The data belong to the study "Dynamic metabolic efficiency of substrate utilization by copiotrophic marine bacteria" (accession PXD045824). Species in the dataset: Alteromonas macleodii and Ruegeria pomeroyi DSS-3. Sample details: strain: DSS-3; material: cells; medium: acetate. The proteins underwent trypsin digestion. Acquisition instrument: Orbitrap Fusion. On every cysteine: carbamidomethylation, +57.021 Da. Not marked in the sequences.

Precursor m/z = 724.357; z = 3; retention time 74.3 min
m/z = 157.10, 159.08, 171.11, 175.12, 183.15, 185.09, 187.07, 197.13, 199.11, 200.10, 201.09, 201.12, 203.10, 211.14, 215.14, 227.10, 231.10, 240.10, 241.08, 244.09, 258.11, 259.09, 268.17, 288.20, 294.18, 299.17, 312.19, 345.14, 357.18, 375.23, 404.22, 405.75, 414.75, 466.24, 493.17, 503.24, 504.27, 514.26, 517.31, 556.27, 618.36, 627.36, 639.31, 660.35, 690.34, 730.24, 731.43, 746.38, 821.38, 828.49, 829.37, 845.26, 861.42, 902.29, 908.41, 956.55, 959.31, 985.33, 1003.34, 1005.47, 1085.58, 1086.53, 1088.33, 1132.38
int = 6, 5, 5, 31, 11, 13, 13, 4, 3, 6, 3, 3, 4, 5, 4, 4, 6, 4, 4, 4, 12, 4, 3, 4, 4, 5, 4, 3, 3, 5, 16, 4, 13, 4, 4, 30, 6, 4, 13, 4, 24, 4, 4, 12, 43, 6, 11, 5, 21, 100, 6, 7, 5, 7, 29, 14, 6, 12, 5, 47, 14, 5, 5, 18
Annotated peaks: 171.11 (b2); 175.12 (y1); 244.09 (int. GDA); 258.11 (int. ADA); 294.18 (int. PLT-H2O); 299.17 (b3); 312.19 (int. PLT); 345.14 (int. DATG); 404.22 (y4); 405.75 (y8-H2O(2+)); 414.75 (y8(2+)); 517.31 (y5); 556.27 (b6); 618.36 (y6); 639.31 (b7-H2O); 731.43 (y7); 828.49 (y8); 829.37 (b9); 956.55 (y9)
Possible peptides:
  VAQADATGDAGEEQPLTLSAAR: 99%
Modified residues: none | Formula: C89H147N27O36 | Theoretical neutral mass: 2170.0502 Da | Bond coverage: 11 of 21 | Source protein: NADH:ubiquinone oxidoreductase 41 kD complex I subunit (nuoE, Q5LPR9) | Protein positions: 308-329 | Species: Ruegeria pomeroyi | Neutral mass: 2170.049 Da | Specificity: one end was not made by the enzyme | Order not fixed by the main ion series: V1-A2, A4-A6, T7-D9, A10-E13, S19-A21